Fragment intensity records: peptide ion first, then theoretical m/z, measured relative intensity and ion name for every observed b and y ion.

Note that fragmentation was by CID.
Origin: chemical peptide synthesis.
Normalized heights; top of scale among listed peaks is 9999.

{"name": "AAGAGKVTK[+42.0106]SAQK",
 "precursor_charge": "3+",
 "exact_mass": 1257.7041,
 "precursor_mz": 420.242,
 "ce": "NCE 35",
 "peaks": [[984.547, 200, "b11+"], [913.510, 100, "b10+"], [826.478, 200, "b9+"], [603.346, 100, "y5+"], [594.341, 100, "y12++"], [558.822, 300, "y11++"], [556.807, 9999, "b12++"], [555.325, 800, "b7+"], [530.311, 1400, "y10++"], [494.793, 900, "y9++"], [492.777, 1999, "b11++"], [466.282, 500, "y8++"], [457.259, 2800, "b10++"], [456.257, 1600, "b6+"], [433.241, 9799, "y4+"], [413.743, 8300, "b9++"], [402.235, 4799, "y7++"], [352.701, 200, "y6++"], [346.208, 3601, "y3+"], [328.162, 1400, "b5+"], [302.177, 100, "y5++"], [278.166, 200, "b7++"], [275.171, 800, "y2+"], [271.140, 1300, "b4+"], [228.632, 900, "b6++"], [217.124, 300, "y4++"], [200.103, 500, "b3+"], [173.608, 200, "y3++"], [147.113, 1999, "y1+"], [143.081, 900, "b2+"]]}

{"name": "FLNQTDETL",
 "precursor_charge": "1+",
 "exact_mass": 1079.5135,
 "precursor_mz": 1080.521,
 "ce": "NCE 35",
 "peaks": [[949.426, 9999, "b8+"], [933.452, 400, "y8+"], [848.378, 5497, "b7+"], [820.368, 3401, "y7+"], [719.336, 3401, "b6+"], [706.325, 900, "y6+"], [604.309, 2199, "b5+"], [578.267, 400, "y5+"], [503.261, 1200, "b4+"], [375.203, 400, "b3+"]]}

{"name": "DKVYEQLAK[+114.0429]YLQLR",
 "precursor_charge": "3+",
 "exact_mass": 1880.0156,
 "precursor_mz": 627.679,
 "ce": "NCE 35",
 "peaks": [[1189.621, 200, "b9+"], [1118.668, 300, "y8+"], [1005.584, 1300, "y7+"], [947.483, 3401, "b8+"], [934.547, 2400, "y6+"], [876.446, 3100, "b7+"], [853.959, 1500, "b13++"], [819.454, 5800, "y12++"], [797.417, 1600, "b12++"], [769.920, 4299, "y11++"], [763.362, 2099, "b6+"], [733.388, 2099, "b11++"], [692.409, 9999, "y5+"], [688.388, 700, "y10++"], [676.846, 1800, "b10++"], [635.304, 900, "b5+"], [595.314, 3501, "b9++"], [559.838, 1400, "y8++"], [529.346, 6401, "y4+"], [506.261, 1100, "b4+"], [503.296, 2700, "y7++"], [474.245, 300, "b8++"], [467.777, 3999, "y6++"], [438.727, 300, "b7++"], [416.262, 5600, "y3+"], [382.185, 100, "b6++"], [346.708, 300, "y5++"], [343.198, 900, "b3+"], [288.203, 1600, "y2+"], [244.129, 700, "b2+"], [208.634, 200, "y3++"]]}

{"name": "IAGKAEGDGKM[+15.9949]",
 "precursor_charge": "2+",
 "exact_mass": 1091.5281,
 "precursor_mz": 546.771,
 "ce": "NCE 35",
 "peaks": [[979.451, 526, "y10+"], [927.489, 7719, "b10+"], [908.414, 3859, "y9+"], [851.393, 351, "y8+"], [799.394, 1578, "b9+"], [742.373, 9296, "b8+"], [723.298, 8769, "y7+"], [652.261, 3508, "y6+"], [627.346, 702, "b7+"], [570.325, 4211, "b6+"], [523.218, 5966, "y5+"], [490.229, 9647, "y10++"], [466.197, 702, "y4+"], [464.248, 4384, "b10++"], [454.711, 9999, "y9++"], [441.282, 2456, "b5+"], [426.200, 1754, "y8++"], [400.201, 175, "b9++"], [371.690, 702, "b8++"], [370.245, 1754, "b4+"], [362.153, 175, "y7++"], [351.170, 6313, "y3+"], [294.148, 702, "y2+"], [242.150, 526, "b3+"], [185.128, 1053, "b2+"], [166.053, 1930, "y1+"]]}

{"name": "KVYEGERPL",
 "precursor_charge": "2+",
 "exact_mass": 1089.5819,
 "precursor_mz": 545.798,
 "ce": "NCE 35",
 "peaks": [[962.494, 4199, "y8+"], [863.426, 9999, "y7+"], [862.442, 1600, "b7+"], [706.341, 400, "b6+"], [700.362, 2199, "y6+"], [577.298, 100, "b5+"], [571.320, 3401, "y5+"], [520.277, 600, "b4+"], [514.298, 900, "y4+"], [481.751, 400, "y8++"], [480.251, 300, "b8++"], [432.217, 2300, "y7++"], [391.234, 500, "b3+"], [385.256, 700, "y3+"], [229.155, 800, "y2+"], [228.171, 900, "b2+"]]}

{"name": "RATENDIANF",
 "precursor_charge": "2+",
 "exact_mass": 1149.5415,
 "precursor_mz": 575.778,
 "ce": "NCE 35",
 "peaks": [[985.470, 3889, "b9+"], [923.411, 139, "y8+"], [871.427, 9999, "b8+"], [800.390, 9721, "b7+"], [693.320, 417, "y6+"], [687.306, 2361, "b6+"], [493.239, 8886, "b9++"], [464.250, 972, "y4+"], [458.236, 972, "b4+"], [436.217, 3889, "b8++"], [400.698, 2639, "b7++"], [351.166, 3056, "y3+"], [280.129, 4306, "y2+"], [228.146, 278, "b2+"], [166.086, 695, "y1+"]]}

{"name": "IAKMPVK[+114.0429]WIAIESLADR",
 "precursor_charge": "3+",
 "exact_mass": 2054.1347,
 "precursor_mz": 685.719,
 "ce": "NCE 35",
 "peaks": [[1252.724, 200, "b10+"], [1181.686, 400, "b9+"], [1173.626, 400, "y10+"], [1068.602, 1100, "b8+"], [987.547, 1000, "y9+"], [971.533, 800, "y16++"], [941.019, 900, "b16++"], [936.014, 600, "y15++"], [883.505, 2400, "b15++"], [882.523, 1100, "b7+"], [874.463, 9999, "y8+"], [871.967, 1800, "y14++"], [847.987, 2700, "b14++"], [806.446, 2500, "y13++"], [803.426, 4299, "y7+"], [791.445, 2500, "b13++"], [757.920, 400, "y12++"], [747.929, 4599, "b12++"], [708.386, 700, "y11++"], [690.342, 500, "y6+"], [640.385, 1700, "b6+"], [626.865, 4199, "b10++"], [591.347, 9301, "b9++"], [587.317, 700, "y10++"], [561.299, 4199, "y5+"], [541.317, 300, "b5+"], [534.805, 2500, "b8++"], [494.277, 400, "y9++"], [474.267, 1800, "y4+"], [444.264, 1999, "b4+"], [441.765, 600, "b7++"], [402.217, 300, "y7++"], [361.183, 1800, "y3+"], [313.223, 700, "b3+"], [290.146, 600, "y2+"]]}

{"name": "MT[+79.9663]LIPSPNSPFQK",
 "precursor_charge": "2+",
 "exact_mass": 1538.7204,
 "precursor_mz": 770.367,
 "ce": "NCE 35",
 "peaks": [[1393.622, 100, "b12+"], [1114.589, 200, "y10+"], [1021.442, 100, "b9+"], [1001.505, 9999, "y9+"], [904.452, 200, "y8+"], [817.420, 700, "y7+"], [723.315, 400, "b6+"], [704.847, 100, "y12++"], [636.283, 200, "b5+"], [614.340, 100, "y11++"], [606.325, 100, "y5+"], [557.798, 100, "y10++"], [539.230, 2199, "b4+"], [519.293, 300, "y4+"], [501.256, 200, "y9++"], [426.146, 1000, "b3+"], [313.062, 100, "b2+"]]}

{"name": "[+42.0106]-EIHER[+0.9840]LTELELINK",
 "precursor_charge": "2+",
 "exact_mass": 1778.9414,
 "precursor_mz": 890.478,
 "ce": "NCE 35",
 "peaks": [[1633.843, 400, "b13+"], [1519.800, 6699, "b12+"], [1495.812, 800, "y12+"], [1406.716, 2800, "b11+"], [1358.753, 4099, "y11+"], [1293.632, 4599, "b10+"], [1229.710, 3601, "y10+"], [1164.589, 1300, "b9+"], [1072.625, 9999, "y9+"], [1051.505, 3798, "b8+"], [959.541, 9901, "y8+"], [922.463, 1999, "b7+"], [858.493, 9599, "y7+"], [821.415, 1700, "b6+"], [817.425, 1200, "b13++"], [804.951, 9999, "y13++"], [760.404, 500, "b12++"], [748.409, 9398, "y12++"], [729.451, 5097, "y6+"], [703.862, 800, "b11++"], [679.880, 900, "y11++"], [616.366, 2300, "y5+"], [615.359, 500, "y10++"], [551.246, 4899, "b4+"], [536.816, 700, "y9++"], [526.256, 600, "b8++"], [487.324, 5800, "y4+"], [422.203, 3798, "b3+"], [374.240, 4099, "y3+"], [261.156, 1600, "y2+"]]}

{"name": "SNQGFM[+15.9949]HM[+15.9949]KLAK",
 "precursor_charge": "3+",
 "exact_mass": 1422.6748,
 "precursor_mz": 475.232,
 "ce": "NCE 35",
 "peaks": [[668.829, 1146, "y11++"], [639.292, 1146, "b11++"], [611.807, 9999, "y10++"], [603.773, 8852, "b10++"], [547.778, 7602, "y9++"], [519.267, 937, "y8++"], [445.733, 2605, "y7++"], [387.162, 208, "b4+"], [372.215, 312, "y6++"], [331.234, 208, "y3+"], [330.141, 521, "b3+"], [303.686, 208, "y5++"], [202.082, 1875, "b2+"], [147.113, 104, "y1+"]]}